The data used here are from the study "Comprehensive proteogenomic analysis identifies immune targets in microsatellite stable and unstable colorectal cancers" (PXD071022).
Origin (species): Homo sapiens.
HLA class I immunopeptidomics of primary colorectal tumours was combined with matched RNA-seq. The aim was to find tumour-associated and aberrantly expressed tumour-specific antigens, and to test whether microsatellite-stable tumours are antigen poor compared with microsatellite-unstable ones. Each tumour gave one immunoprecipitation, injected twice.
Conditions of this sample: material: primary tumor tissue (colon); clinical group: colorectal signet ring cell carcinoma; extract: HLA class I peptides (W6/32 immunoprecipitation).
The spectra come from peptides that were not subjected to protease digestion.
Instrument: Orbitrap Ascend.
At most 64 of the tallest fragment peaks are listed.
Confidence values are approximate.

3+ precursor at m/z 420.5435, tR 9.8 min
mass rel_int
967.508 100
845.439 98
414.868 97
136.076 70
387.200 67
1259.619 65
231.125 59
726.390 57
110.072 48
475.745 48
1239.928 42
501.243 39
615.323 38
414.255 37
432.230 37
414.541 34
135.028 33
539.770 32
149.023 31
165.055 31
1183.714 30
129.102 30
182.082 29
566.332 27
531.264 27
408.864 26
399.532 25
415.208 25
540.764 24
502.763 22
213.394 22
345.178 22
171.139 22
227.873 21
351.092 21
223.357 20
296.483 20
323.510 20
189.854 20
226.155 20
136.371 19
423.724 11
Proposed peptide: RTENPKHSQY
ID confidence: secure, 99%
Modified residues: none; Formula: C53H82N18O18; Theoretical neutral mass: 1258.6054 Da; Precursor error: +2.6 ppm; Matched intensity: 49%; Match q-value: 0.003; Protein: Microtubule-associated protein 10 (MAP10, Q9P2G4); Residues: 731-740; Observed mass: 1258.609 Da
Annotated peaks:
  845.44 b7-H2O+
  414.87 precursor-NH3+++
  136.08 immonium Y
  387.20 b3+
  1259.62 precursor+
  726.39 b6+
  110.07 immonium H
  475.75 b8++
  501.24 b4+
  432.23 b7++
  414.54 precursor-H2O+++
  539.77 b9++
  182.08 y1+
  531.26 b9-NH3++
  226.16 PK internal